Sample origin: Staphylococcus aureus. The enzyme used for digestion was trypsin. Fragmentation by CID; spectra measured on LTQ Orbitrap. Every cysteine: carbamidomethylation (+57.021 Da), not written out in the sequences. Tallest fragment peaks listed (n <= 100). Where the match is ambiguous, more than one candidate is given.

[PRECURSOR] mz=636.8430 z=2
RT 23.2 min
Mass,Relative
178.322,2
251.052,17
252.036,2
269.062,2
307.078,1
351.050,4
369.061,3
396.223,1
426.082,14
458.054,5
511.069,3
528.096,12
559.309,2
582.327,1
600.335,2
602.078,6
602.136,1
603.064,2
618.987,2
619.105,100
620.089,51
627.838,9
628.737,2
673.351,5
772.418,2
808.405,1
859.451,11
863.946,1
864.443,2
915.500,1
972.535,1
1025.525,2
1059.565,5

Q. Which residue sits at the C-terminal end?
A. K = lysine.

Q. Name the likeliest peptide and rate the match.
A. VNSISVNPVDTK
P(correct): 0.99

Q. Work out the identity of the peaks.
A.
ion	m/z
y(8)	859.451
prec-H2O(2+)	627.838
y(6)	673.351
y(10)	1059.565
y(5)	559.309
y(7)	772.418
b(10)	1025.525
b(6)	600.335
b(4)-H2O	396.223
y(9)	972.535
b(6)-H2O	582.327

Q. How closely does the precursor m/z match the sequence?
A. The calculated m/z comes out at 636.8433, for an error of -0.5 ppm.

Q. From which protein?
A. Zinc-type alcohol dehydrogenase-like protein SAV2186 (SAV2186, P63475), residues 37 to 48.

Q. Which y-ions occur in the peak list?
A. y5, y6, y7, y8, y9 and y10.

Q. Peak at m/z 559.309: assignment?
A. m/z 559.309 is labelled y(5), which refers to the last 5 residues (PVDTK), charge 1+.